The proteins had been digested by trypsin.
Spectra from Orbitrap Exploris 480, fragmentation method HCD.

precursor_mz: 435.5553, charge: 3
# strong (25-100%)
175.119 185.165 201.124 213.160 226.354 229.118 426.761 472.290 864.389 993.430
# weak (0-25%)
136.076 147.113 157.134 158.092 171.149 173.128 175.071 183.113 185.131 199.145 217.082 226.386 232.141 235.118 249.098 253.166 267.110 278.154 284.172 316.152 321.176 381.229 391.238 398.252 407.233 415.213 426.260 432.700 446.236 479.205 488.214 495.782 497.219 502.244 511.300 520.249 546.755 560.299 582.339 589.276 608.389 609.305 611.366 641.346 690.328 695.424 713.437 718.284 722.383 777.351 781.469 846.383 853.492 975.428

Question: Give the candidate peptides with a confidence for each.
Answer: LVVESSTSSHMK (confidence 99%)

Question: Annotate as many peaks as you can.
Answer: 147.113 y1; 185.165 a2; 213.160 b2; 278.154 y2; 316.152 int. VES; 415.213 y3; 432.700 y8(2+); 488.214 y9-H2O(2+); 497.219 y9(2+); 502.244 y4; 546.755 y10(2+); 589.276 y5; 690.328 y6; 777.351 y7; 846.383 y8-H2O; 864.389 y8; 975.428 y9-H2O; 993.430 y9

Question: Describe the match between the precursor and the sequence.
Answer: The deviation from the calculated m/z of 435.5553 is -0.1 ppm.